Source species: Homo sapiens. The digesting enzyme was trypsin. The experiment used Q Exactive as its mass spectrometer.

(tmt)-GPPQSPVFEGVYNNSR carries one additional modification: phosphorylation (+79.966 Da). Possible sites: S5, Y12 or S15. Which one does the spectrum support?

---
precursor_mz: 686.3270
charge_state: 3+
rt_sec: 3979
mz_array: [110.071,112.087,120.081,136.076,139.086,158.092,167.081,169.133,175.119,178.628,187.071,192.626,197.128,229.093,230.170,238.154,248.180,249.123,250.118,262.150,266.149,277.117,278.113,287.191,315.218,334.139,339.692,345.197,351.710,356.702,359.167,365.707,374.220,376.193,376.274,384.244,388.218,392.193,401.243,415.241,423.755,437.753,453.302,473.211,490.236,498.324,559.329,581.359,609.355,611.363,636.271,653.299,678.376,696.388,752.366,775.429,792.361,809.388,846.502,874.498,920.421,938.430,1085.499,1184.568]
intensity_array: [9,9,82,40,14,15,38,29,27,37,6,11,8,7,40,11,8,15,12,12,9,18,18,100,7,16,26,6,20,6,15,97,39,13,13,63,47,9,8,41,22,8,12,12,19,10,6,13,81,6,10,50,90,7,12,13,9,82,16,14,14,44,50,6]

The modification sits at S5, so the peptide is (tmt)-GPPQS(ph)PVFEGVYNNSR. ion(s): y5 at 653.299, y7 at 809.388 and y9 at 1085.499 | fits: S5 | does not fit: Y12. It is S5, and not S15, that fits y5 at 653.299, y7 at 809.388 and y9 at 1085.499.

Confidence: near certain
Fragment assignments: 112.087 -> immonium R-NH3; 120.081 -> immonium F; 136.076 -> immonium Y; 158.092 -> y1-NH3; 169.133 -> int(PV-CO); 175.119 -> y1; 187.071 -> int(EG); 197.128 -> int(PV); 229.093 -> int(NN); 230.170 -> whole tag; 249.123 -> int(FE-CO); 250.118 -> int(YN-CO); 262.150 -> y2; 277.117 -> int(FE); 278.113 -> int(YN); 287.191 -> b1; 334.139 -> int(FEG); 359.167 -> y3-NH3; 376.193 -> y3; 384.244 -> b2; 453.302 -> a3; 473.211 -> y4-NH3; 490.236 -> y4; 581.359 -> a4; 609.355 -> b4; 636.271 -> y5-NH3; 653.299 -> y5; 678.376 -> b5-H3PO4; 752.366 -> y6; 775.429 -> b6-H3PO4; 792.361 -> y7-NH3; 809.388 -> y7; 874.498 -> b7-H3PO4; 920.421 -> y8-H2O; 938.430 -> y8; 1085.499 -> y9; 1184.568 -> y10